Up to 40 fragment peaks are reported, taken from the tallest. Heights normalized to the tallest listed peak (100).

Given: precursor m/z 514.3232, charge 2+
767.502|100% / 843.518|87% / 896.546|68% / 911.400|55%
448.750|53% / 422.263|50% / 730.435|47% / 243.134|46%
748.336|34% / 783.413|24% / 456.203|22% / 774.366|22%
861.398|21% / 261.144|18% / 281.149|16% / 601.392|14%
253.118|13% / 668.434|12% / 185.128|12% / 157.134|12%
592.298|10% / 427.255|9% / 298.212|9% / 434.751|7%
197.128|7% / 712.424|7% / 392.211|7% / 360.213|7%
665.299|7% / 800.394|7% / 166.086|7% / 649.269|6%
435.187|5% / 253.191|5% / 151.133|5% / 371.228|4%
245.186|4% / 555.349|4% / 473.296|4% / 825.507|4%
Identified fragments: 261.144 is y2; 360.213 is y3; 473.296 is y4; 601.392 is y5; 730.435 is y6; 843.518 is y7; 422.263 is y7++; 185.128 is b2; 298.212 is b3; 427.255 is b4; 555.349 is b5; 668.434 is b6; 767.502 is b7; 896.546 is b8; 243.134 is y2-H2O; 712.424 is y6-H2O; 825.507 is y7-H2O; 157.134 is a2; 371.228 is IEK internal
Likeliest peptide: ALIEKLVEL
Certainty: 0.99
Elemental formula: C48H86N10O14
Monoisotopic mass: 1026.6325 Da
Precursor error: -0.6 ppm
Intensity explained: 60%
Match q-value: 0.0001
Source protein: DNA polymerase alpha subunit B (POLA2, Q14181)
Position in protein: 22-30
Taxon: Homo sapiens

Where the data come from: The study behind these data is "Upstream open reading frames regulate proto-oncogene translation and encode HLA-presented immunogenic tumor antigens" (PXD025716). Sample species: Homo sapiens. Recorded for this sample: material: CD34-enriched hematopoietic progenitor cells from mobilized blood; clinical group: benign (no hematological malignancy); extract: HLA class I peptides (W6/32 immunoaffinity); method: nano-LC-MS/MS, Orbitrap Fusion Lumos, CID, positive. Note that the peptides were measured with no protease digestion. MS/MS fragmentation: CID.